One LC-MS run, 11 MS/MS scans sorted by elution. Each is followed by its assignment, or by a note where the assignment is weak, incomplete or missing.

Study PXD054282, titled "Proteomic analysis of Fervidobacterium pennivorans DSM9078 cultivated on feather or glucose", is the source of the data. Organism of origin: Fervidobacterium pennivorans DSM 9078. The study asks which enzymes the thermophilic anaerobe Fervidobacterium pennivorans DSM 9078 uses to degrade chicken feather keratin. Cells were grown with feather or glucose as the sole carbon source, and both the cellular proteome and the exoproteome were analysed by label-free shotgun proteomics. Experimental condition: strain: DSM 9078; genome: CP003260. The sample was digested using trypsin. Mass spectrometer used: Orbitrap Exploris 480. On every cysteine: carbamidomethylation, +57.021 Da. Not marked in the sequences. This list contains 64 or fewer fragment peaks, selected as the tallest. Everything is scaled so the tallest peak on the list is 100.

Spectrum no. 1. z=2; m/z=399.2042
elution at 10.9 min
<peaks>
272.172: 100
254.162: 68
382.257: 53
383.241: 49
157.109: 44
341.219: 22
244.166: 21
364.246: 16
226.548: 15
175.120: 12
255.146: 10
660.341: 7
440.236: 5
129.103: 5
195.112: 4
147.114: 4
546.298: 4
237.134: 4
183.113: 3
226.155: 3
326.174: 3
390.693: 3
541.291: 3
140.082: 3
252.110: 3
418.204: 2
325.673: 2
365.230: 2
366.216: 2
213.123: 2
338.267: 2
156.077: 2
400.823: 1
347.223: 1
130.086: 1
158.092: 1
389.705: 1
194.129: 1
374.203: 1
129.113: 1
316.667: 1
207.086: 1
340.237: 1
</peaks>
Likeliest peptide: HNKGGER, probability 0.60
Peak labels: y1 175.120, y4 418.204, y5 546.298, y6 660.341, b2 252.110, y1-18 157.109, y1-17 158.092, prec-17^2 390.693, immonium R 129.113

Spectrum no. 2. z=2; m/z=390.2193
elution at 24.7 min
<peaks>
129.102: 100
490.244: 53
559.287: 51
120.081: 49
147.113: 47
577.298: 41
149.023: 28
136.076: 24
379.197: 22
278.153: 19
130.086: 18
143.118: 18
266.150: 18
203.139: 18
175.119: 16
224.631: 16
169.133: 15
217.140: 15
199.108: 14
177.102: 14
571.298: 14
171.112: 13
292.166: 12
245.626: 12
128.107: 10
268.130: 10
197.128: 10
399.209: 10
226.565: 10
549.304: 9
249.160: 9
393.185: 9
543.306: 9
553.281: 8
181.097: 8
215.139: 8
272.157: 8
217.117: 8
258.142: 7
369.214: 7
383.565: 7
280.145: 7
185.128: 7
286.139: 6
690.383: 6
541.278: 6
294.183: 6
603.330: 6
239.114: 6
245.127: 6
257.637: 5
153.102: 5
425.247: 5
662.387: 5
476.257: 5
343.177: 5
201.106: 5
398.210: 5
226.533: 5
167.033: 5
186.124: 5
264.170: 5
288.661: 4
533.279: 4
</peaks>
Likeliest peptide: KYSPTIA, probability 0.98
Peak labels: y2 203.139, b2 292.166, b3 379.197, b5 577.298, b6 690.383, y2-18 185.128, b5-18 559.287, b5-18^2 280.145, a2 264.170, a5 549.304, a6 662.387, int. SPT-18 268.130, int. SPT 286.139, immonium Y 136.076

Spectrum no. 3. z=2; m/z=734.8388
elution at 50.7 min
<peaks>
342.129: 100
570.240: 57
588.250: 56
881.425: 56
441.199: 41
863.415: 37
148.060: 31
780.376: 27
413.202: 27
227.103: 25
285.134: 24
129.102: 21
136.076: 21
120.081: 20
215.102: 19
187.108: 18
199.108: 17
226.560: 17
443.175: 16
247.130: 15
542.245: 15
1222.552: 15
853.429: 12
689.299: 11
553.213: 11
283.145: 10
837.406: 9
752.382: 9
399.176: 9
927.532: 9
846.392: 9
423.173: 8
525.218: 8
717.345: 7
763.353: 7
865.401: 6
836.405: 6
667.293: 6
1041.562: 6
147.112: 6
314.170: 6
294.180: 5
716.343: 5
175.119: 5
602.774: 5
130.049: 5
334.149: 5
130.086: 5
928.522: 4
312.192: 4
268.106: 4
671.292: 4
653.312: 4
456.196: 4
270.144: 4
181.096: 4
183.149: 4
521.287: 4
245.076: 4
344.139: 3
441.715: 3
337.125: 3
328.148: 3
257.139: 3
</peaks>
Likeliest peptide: FHNGNPLTPEDVE, probability 0.99
Peak labels: y1 148.060, y2 247.130, y5 588.250, y6 689.299, b2 285.134, b3 399.176, b4 456.196, b5 570.240, b6 667.293, b6^2 334.149, b7 780.376, b8 881.425, b11 1222.552, y1-18 130.049, y6-18 671.292, b5-17 553.213, b7-17 763.353, b8-18 863.415, b11-18^2 602.774, a2 257.139, a5 542.245, a7 752.382, a8 853.429, int. TP-18 181.096, int. DV-28 187.108, int. TP 199.108, int. DV 215.102, int. PE 227.103, int. ED 245.076, int. PLT-18 294.180, int. PLT 312.192, int. TPE 328.148, int. PED 342.129, int. HNGN 423.173, int. PEDV 441.199, int. TPED 443.175, int. PLTPED 653.312, immonium F 120.081

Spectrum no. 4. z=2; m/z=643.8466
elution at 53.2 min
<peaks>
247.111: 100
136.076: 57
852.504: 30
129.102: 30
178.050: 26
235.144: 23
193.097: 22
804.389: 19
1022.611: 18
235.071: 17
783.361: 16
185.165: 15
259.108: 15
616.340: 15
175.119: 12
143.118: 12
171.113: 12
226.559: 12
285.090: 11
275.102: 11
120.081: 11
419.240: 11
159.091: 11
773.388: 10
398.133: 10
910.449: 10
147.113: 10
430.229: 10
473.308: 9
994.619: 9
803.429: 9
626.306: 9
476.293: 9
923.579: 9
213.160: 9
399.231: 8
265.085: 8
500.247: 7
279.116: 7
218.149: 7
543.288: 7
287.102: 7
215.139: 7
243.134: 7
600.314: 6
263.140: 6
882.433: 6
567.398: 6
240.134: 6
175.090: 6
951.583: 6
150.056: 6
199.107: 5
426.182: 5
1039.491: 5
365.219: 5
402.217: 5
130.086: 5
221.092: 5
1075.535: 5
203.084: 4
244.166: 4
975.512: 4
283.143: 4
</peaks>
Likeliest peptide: RVVVIGGGNVAMD, probability 0.55
Peak labels: y2 265.085, b5 567.398, b9 852.504, b10 951.583, b10^2 476.293, b11 1022.611, a10 923.579, a11 994.619

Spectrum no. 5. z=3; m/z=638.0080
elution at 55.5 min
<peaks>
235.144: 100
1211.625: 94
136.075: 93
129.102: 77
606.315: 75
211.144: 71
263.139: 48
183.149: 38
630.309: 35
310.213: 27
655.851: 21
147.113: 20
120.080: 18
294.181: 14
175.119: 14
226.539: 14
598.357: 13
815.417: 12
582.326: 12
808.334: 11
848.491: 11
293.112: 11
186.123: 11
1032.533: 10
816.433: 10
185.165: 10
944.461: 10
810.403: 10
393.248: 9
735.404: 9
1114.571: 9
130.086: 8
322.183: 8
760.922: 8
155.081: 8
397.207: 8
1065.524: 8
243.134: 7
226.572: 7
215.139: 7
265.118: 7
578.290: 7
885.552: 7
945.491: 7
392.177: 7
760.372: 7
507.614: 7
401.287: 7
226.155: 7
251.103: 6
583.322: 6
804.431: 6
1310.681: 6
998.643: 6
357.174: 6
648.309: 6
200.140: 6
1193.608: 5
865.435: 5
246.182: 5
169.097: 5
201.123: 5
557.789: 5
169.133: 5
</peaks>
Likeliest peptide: VYEPIVPGLEGKPGEAEK, probability 0.99
Peak labels: y1 147.113, y6 630.309, y8 815.417, y9 944.461, y11 1114.571, y11^2 557.789, y12 1211.625, y12^2 606.315, y13 1310.681, y13^2 655.851, y15^2 760.922, y15^3 507.614, b2 263.139, b3 392.177, y1-18 129.102, y1-17 130.086, y12-18 1193.608, y16-18^2 816.433, a2 235.144, int. PG 155.081, int. PI-28 183.149, int. GK 186.123, int. PI 211.144, int. LE-28 215.139, int. KP 226.155, int. LE 243.134, int. YE-28 265.118, int. YE 293.112, int. PIV 310.213, int. GLEG 357.174, int. PGLE 397.207, int. PGLEGK 582.326, immonium Y 136.075

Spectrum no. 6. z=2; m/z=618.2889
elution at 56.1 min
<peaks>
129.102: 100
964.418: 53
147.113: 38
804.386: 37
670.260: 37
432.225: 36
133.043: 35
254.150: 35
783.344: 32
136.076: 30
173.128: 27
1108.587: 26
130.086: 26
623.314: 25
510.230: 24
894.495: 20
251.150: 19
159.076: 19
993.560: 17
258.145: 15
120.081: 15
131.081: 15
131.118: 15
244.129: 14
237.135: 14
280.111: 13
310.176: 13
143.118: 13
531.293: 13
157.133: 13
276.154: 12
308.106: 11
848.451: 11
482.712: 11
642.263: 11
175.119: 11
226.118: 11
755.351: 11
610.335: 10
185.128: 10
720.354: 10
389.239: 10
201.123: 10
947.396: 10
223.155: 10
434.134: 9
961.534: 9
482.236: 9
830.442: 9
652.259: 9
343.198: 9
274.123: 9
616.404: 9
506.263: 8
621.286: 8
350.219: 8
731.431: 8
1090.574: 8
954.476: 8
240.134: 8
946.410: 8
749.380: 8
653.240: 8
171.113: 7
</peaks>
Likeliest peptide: ASICGTDVHIY, probability 0.99
Peak labels: y3 432.225, y4 531.293, y7 804.386, y8 964.418, y8^2 482.712, b2 159.076, y8-18 946.410, b3-18 254.150, a2 131.081, int. VHI 350.219, int. CGTD 434.134, immonium C(cam) 133.043, immonium Y 136.076

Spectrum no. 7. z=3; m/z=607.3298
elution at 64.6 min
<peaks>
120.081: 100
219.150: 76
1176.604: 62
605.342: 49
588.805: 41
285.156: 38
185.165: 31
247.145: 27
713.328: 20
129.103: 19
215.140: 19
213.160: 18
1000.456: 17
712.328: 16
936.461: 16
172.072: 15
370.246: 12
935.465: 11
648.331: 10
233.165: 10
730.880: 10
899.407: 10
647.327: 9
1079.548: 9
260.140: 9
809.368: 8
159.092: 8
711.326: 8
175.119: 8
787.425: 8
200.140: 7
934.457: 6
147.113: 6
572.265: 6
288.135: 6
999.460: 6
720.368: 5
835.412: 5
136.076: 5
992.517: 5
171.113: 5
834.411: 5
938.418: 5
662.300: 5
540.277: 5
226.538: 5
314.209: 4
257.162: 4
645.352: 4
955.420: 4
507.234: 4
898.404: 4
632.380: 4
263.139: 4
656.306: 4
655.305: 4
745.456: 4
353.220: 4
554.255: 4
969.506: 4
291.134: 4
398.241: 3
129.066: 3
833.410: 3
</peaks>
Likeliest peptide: FVIGNIPSGSKDPYGLR, probability 0.50; alternatively FVIGNLPSGSKDPYGLR, probability 0.50
The sequence fits with Ile and with Leu.
Peak labels (first sequence): y1 175.119, y5 605.342, y6 720.368, y9 992.517, y10 1079.548, y10^2 540.277, y11 1176.604, y11^2 588.805, y12^2 645.352, y14^2 730.880, y15^2 787.425, b2 247.145, b13-17^2 648.331, a2 219.150, int. IG 171.113, int. GN 172.072, int. VI-28 185.165, int. VI 213.160, int. IGN 285.156, int. IGNI 398.241, int. PSGSKD 572.265, immonium F 120.081, immonium Y 136.076

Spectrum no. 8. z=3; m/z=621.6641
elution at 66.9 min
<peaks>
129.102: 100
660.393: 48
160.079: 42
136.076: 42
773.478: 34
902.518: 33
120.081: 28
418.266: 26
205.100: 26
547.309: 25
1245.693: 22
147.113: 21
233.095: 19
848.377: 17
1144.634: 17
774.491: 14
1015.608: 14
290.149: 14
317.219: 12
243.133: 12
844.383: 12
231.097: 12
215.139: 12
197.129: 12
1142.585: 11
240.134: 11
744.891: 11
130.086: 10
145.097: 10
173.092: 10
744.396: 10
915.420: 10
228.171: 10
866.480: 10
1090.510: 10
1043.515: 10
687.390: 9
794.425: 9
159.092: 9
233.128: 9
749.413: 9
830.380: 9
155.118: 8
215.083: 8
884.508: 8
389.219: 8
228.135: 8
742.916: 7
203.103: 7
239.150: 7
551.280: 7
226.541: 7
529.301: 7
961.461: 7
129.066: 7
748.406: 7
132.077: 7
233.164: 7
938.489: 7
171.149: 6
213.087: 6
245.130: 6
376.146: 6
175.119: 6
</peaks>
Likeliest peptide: MTEQKTEIEILETGLK, probability 0.99
Peak labels: y1 147.113, y3 317.219, y4 418.266, y5 547.309, y6 660.393, y7 773.478, y8 902.518, y9 1015.608, y11 1245.693, y15^2 866.480, b2 233.095, b7 848.377, b8 961.461, b9 1090.510, y1-18 129.102, y1-17 130.086, y5-18 529.301, y8-18 884.508, y13-17^2 742.916, b2-18 215.083, a2 205.100, int. TE-28 203.103, int. TE-18 213.087, int. EI-28 215.139, int. TE 231.097, int. EI 243.133

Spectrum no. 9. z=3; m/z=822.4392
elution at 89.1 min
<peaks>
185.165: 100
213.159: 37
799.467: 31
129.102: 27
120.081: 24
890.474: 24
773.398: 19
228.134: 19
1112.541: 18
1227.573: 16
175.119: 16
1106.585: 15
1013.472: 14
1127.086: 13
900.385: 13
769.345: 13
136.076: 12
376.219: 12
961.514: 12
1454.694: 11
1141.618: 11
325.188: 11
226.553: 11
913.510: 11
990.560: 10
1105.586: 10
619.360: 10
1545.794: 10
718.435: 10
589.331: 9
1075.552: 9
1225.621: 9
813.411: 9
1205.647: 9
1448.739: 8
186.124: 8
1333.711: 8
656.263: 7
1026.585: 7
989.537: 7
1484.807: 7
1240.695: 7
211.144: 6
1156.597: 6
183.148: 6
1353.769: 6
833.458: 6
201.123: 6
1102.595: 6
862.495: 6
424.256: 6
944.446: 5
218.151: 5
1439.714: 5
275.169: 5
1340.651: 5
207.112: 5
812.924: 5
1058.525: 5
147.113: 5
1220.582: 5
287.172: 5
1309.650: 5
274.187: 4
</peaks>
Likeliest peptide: IVSGGTDTHLMLVDLNPLNVTGKA, probability 0.99
Peak labels: y2 218.151, y3 275.169, y4 376.219, y6 589.331, y8 799.467, y9 913.510, y10 1026.585, y11 1141.618, y12 1240.695, y13 1353.769, y14 1484.807, y22^2 1127.086, b2 213.159, b11 1112.541, b12 1225.621, b14 1439.714, y2-17 201.123, a2 185.165, int. TGK 287.172, int. LNP 325.188, int. PLNV 424.256

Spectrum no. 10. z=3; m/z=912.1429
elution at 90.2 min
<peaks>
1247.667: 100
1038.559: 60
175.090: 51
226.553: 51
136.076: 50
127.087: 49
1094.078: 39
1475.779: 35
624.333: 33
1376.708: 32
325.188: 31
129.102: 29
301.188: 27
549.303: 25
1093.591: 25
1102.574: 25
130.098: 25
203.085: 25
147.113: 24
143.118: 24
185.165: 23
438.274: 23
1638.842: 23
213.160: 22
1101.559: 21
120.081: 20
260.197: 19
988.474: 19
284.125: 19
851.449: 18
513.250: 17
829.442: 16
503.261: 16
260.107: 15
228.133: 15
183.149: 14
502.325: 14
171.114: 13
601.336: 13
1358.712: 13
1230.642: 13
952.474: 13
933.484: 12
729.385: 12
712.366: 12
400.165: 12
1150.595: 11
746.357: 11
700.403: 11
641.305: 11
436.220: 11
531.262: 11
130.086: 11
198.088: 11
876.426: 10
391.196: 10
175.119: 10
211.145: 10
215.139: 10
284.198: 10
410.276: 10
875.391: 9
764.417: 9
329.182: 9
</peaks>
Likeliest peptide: AMGTGIQPINLYVEPGNKSFDELLK, probability 0.99
Peak labels: y1 147.113, y2 260.197, y4 502.325, y6 764.417, y7 851.449, y9 1093.591, y10 1150.595, y11 1247.667, y11^2 624.333, y12 1376.708, y13 1475.779, y14 1638.842, y16^2 933.484, y18^2 1038.559, y19^2 1102.574, b2 203.085, b3 260.107, b6 531.262, b13 1358.712, y1-18 129.102, y1-17 130.086, y11-17 1230.642, y13-18^2 729.385, y19-17^2 1094.078, b5-18 400.165, b6-18 513.250, b7-18 641.305, a2 175.090, int. GI-28 143.118, int. GI 171.114, int. PI-28 183.149, int. PI 211.145, int. IN 228.133, int. EPG 284.125, int. PIN 325.188, int. GTGI 329.182, int. NLY 391.196, int. PINL 438.274, int. PINLY 601.336, int. PINLYV 700.403, immonium F 120.081, immonium Y 136.076

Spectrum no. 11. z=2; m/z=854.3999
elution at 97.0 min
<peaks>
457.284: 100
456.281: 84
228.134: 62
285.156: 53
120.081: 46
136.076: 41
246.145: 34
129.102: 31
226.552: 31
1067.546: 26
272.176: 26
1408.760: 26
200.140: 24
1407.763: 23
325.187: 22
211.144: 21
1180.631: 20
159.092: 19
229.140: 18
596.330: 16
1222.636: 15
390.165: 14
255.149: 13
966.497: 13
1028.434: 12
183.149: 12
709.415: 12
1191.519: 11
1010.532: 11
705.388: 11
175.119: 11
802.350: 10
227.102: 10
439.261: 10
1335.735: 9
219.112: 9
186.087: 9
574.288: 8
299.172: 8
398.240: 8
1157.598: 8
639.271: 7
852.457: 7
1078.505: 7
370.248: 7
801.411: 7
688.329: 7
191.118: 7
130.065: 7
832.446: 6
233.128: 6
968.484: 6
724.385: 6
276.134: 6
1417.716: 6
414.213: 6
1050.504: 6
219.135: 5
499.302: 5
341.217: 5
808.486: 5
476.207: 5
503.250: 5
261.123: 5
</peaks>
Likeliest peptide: FAEQYYPEYLANLS, probability 0.70
Peak labels: y2 219.135, b2 219.112, b4 476.207, b5 639.271, b6 802.350, b8 1028.434, b9 1191.519, a2 191.118, immonium F 120.081, immonium Y 136.076